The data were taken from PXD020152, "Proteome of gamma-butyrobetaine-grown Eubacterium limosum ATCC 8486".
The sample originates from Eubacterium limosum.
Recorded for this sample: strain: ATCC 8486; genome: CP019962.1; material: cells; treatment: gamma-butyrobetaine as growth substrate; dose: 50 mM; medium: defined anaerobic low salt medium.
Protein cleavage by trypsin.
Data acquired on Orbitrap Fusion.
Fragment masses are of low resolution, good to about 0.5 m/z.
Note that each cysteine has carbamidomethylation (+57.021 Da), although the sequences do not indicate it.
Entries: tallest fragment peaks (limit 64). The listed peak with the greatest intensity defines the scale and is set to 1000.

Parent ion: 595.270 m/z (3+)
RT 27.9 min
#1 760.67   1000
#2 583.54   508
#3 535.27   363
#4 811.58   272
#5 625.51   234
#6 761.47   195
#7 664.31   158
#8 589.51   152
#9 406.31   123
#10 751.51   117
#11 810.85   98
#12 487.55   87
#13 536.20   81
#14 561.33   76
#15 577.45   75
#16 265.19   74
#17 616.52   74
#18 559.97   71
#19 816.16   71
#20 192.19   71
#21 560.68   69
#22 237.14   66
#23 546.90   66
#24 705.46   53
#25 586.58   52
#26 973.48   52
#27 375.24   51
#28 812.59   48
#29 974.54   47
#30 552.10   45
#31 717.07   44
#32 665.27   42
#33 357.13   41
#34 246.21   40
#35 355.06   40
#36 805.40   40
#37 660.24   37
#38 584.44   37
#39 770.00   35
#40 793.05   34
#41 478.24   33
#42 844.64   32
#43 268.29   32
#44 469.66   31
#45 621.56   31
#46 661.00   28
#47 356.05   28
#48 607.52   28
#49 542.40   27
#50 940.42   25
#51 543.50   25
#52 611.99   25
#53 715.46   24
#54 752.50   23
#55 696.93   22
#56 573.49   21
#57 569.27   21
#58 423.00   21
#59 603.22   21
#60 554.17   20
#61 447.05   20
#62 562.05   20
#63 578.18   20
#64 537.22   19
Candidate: YTSIHIEEFECEAR (confident, 99%)
Modified residues: only the fixed ones
Formula: C77H114N20O27S
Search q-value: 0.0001
Protein match: DNA-directed RNA polymerase subunit beta (rpoB, A0AAC9W5P9)
Location: 808-821
Species: Eubacterium limosum
Measured neutral mass: 1782.788 Da
Order not fixed by the main ion series: S3-I6
Peak annotations: 237.14 is a2 | 246.21 is y2 | 265.19 is b2 | 375.24 is y3 | 406.31 is y6^2 | 487.55 is b8^2 | 535.27 is y4 | 536.20 is y4 iso1 | 589.51 is precursor-H2O^3 | 625.51 is b10^2 | 664.31 is y5 | 665.27 is y5 iso1 | 705.46 is b11^2 | 715.46 is b6 | 751.51 is y12-H2O^2 | 760.67 is y12^2 | 770.00 is b12^2 | 805.40 is b13^2 | 810.85 is y13^2 | 940.42 is y7 | 973.48 is b8